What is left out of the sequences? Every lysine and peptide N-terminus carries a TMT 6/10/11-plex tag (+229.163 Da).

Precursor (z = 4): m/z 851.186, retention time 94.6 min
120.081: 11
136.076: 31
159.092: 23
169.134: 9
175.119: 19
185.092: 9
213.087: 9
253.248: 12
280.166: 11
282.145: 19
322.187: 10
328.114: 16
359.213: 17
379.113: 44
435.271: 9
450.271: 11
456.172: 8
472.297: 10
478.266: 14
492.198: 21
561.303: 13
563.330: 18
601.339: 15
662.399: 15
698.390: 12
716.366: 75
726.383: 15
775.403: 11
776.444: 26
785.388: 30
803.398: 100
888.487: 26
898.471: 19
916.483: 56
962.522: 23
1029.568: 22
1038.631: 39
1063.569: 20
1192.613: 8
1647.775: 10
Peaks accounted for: immonium F (120.081) | immonium W (159.092) | y1+ (175.119) | internal PS (185.092) | internal PD (213.087) | internal PPS (282.145) | y2+ (322.187) | internal PDD (328.114) | b1+ (359.213) | y3+ (435.271) | internal PDDQ (456.172) | b2+ (472.297) | internal PPSPV (478.266) | y4+ (563.330) | b3+ (601.339) | y5+ (662.399) | b4+ (716.366) | a5+ (775.403) | y6+ (776.444) | b5-H2O+ (785.388) | b5+ (803.398) | a6+ (888.487) | b6-H2O+ (898.471) | b6+ (916.483) | y7+ (962.522) | b7+ (1029.568) | y8+ (1063.569) | y9+ (1192.613) | y13+ (1647.775)
Interpretation: ELEDSIIPPSPVTFPDDQETWNVQLFR (high, 99%)
Molecular formula: C152[13C]4H234N35[15N]O49 | Monoisotopic mass: 3400.7030 Da | Bonds covered: 17 of 26 | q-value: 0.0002 | Observed mass: 3400.715 Da | Order not shown by the fragments: P8-F14, P15-Q18

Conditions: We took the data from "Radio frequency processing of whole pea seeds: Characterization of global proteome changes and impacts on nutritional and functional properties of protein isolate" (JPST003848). The sample material stems from Lathyrus oleraceus subsp. oleraceus. The proteins had been digested by trypsin. Analysis was carried out on Q Exactive.